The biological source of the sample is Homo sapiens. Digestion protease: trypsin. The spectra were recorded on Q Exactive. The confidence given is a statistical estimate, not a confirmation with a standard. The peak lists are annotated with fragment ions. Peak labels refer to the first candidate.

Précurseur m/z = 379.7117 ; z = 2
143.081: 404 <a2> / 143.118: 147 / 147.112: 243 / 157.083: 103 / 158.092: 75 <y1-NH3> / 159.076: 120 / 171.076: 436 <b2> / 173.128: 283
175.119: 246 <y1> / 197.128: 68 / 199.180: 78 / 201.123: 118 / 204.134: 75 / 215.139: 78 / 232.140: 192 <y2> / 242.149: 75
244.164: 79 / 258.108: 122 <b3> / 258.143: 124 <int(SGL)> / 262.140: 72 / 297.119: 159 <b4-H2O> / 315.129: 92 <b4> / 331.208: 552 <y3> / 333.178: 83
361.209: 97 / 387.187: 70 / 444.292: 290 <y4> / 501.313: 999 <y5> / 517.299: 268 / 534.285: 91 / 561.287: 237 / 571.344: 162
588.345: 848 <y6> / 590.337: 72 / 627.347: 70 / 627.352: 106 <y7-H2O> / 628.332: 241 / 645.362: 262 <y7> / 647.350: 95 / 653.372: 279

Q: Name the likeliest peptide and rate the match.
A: [Delta:H(2)C(2)]-SGSGLVGR (fairly confident)

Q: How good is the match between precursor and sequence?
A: A theoretical m/z of 379.7114 puts the error at +0.8 ppm.